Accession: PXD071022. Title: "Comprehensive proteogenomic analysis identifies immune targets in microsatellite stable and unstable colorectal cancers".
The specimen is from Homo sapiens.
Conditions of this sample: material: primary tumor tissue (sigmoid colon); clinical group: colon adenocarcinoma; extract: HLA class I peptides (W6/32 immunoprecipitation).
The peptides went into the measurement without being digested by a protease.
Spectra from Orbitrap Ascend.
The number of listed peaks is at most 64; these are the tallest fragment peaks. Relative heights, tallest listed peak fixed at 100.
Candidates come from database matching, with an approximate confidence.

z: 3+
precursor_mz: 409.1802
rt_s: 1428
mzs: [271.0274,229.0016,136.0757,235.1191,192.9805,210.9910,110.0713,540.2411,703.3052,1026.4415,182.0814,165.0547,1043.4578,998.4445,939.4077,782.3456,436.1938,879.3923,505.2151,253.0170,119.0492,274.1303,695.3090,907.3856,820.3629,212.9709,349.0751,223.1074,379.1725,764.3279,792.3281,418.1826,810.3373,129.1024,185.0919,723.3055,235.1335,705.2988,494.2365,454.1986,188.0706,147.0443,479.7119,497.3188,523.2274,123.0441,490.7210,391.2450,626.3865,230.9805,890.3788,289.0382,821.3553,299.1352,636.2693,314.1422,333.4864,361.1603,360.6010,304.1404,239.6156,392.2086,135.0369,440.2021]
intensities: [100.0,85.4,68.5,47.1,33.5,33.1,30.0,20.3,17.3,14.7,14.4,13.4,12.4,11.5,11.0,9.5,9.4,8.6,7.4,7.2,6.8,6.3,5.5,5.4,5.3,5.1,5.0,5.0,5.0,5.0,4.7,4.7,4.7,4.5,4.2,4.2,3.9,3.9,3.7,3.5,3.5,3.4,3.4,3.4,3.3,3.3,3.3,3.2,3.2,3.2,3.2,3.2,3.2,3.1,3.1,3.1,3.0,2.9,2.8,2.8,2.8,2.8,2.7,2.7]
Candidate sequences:
  HPSGGSYRDSY | 0.99
PTMs: none; Elemental formula: C52H72N16O19; Mass error: +2.3 ppm; Explained intensity: 36%; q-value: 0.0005; Observed mass: 1224.519 Da
Annotation:
  110.07 immonium H
  136.08 immonium Y
  182.08 y1+
  235.12 b2+
  299.14 internal-PSGG
  304.14 b3-H2O+
  361.16 b4-H2O+
  379.17 b4+
  418.18 b5-H2O+
  436.19 b5+
  505.22 b6-H2O+
  523.23 b6+
  540.24 y4+
  703.31 y5+
  939.41 b9-H2O+
  1026.44 b10-H2O+